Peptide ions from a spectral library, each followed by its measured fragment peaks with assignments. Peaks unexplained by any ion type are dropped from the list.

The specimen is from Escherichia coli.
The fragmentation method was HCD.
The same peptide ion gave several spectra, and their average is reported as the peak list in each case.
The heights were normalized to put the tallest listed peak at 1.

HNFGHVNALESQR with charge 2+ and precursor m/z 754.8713
(110.07, 1.00) [imm. H]
(158.09, 0.03) [y1-NH3]
(175.12, 0.23) [y1]
(195.09, 0.04) [int. GH]
(224.11, 0.06) [a2]
(234.10, 0.03) [b2-H2O]
(234.12, 0.03) [int. NF-CO]
(235.08, 0.16) [b2-NH3]
(252.11, 0.77) [b2]
(262.12, 0.02) [int. NF]
(342.16, 0.03) [int. FGH]
(381.17, 0.25) [b3-H2O]
(390.21, 0.19) [y3]
(399.18, 0.12) [b3]
(428.20, 0.03) [a4]
(456.20, 0.13) [b4]
(519.25, 0.07) [y4]
(527.28, 0.07) [y9++]
(565.26, 0.07) [a5]
(593.26, 0.10) [b5]
(632.34, 0.07) [y5]
(664.33, 0.06) [a6]
(686.34, 0.14) [y12++]
(692.33, 0.09) [b6]
(703.37, 0.11) [y6]
(746.36, 0.13) [parent-NH3++]
(817.42, 0.39) [y7]
(916.48, 0.31) [y8]
(1053.54, 0.18) [y9]
(1110.56, 0.37) [y10]
(1119.53, 0.04) [b10]
(1257.63, 0.51) [y11]
(1371.68, 0.14) [y12]
Reliability: 99%

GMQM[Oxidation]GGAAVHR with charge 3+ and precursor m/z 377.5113
(101.07, 0.24) [imm. Q]
(110.07, 1.00) [imm. H]
(161.07, 0.72) [a2]
(175.12, 0.92) [y1]
(189.07, 0.16) [b2]
(206.13, 0.16) [y3++]
(312.18, 0.66) [y2]
(334.19, 0.36) [y7++]
(375.71, 0.14) [y8-CH4SO++]
(407.71, 0.19) [y8++]
(411.25, 0.47) [y3]
(463.22, 0.62) [y9-NH3++]
(482.29, 0.40) [y4]
(610.34, 0.16) [y6]
(667.36, 0.72) [y7]
Reliability: 98%

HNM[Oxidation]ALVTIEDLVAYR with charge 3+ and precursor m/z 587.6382
(102.05, 0.23) [imm. E]
(110.07, 0.52) [imm. H]
(112.09, 0.11) [imm. R-NH3]
(136.08, 0.81) [imm. Y]
(143.12, 0.24) [int. VA-CO]
(157.13, 0.22) [int. AL-CO]
(158.09, 0.22) [y1-NH3]
(171.11, 0.16) [int. VA]
(173.13, 0.15) [int. VT-CO]
(175.12, 1.00) [y1]
(183.11, 0.15) [int. VT-H2O]
(185.13, 0.21) [int. AL]
(185.16, 0.19) [int. LV-CO]
(187.14, 0.80) [int. TI-CO]
(197.13, 0.18) [int. TI-H2O]
(200.08, 0.14) [b3++]
(201.12, 0.27) [int. VT]
(207.11, 0.19) [int. AY-CO]
(213.16, 0.13) [int. LV]
(215.14, 0.28) [int. TI]
(229.12, 0.18) [int. DL]
(235.11, 0.11) [int. AY]
(243.13, 0.12) [int. IE]
(245.08, 0.15) [int. ED]
(252.11, 0.25) [b2]
(292.14, 0.12) [b5++]
(321.16, 0.24) [y2-NH3]
(333.12, 0.15) [int. NM[Oxidation]A]
(338.18, 0.17) [y2]
(381.14, 0.14) [b3-H2O]
(383.19, 0.12) [b7-H2O++]
(392.19, 0.25) [b7++]
(399.14, 0.24) [b3]
(409.22, 0.47) [y3]
(470.18, 0.61) [b4]
(508.29, 0.58) [y4]
(519.27, 0.13) [b5-CH4SO]
(555.27, 0.20) [a5]
(583.27, 0.70) [b5]
(621.37, 0.53) [y5]
(682.34, 0.37) [b6]
(736.40, 0.54) [y6]
(765.37, 0.41) [b7-H2O]
(783.38, 0.18) [b7]
(847.44, 0.16) [y7-H2O]
(865.44, 0.71) [y7]
(978.53, 0.20) [y8]
(1079.58, 0.16) [y9]
Reliability: 99%

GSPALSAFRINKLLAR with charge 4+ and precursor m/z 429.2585
(120.08, 0.21) [imm. F]
(141.10, 0.32) [int. PA-CO]
(145.06, 0.12) [b2]
(158.09, 0.03) [y1-NH3]
(169.10, 0.33) [int. PA]
(173.13, 0.03) [int. LS-CO]
(175.12, 0.18) [y1]
(201.12, 0.03) [int. LS]
(229.13, 0.03) [y2-NH3]
(246.16, 0.14) [y2]
(282.18, 0.05) [int. PAL]
(359.24, 0.45) [y3]
(393.25, 0.16) [y14++++]
(393.50, 0.13) [y14++++ iso1]
(408.22, 0.03) [b5-H2O]
(467.96, 0.04) [y12+++]
(472.32, 0.13) [y4]
(523.99, 0.05) [y14+++]
(565.86, 0.10) [y9++]
(592.87, 0.03) [y10-NH3++]
(601.38, 0.23) [y10++]
(636.38, 0.12) [y11-NH3++]
(644.90, 1.00) [y11++]
(692.93, 0.06) [y12-NH3++]
(701.44, 0.49) [y12++]
(714.47, 0.02) [y6]
(728.44, 0.05) [y13-NH3++]
(736.96, 0.47) [y13++]
(827.55, 0.03) [y7]
Reliability: 99%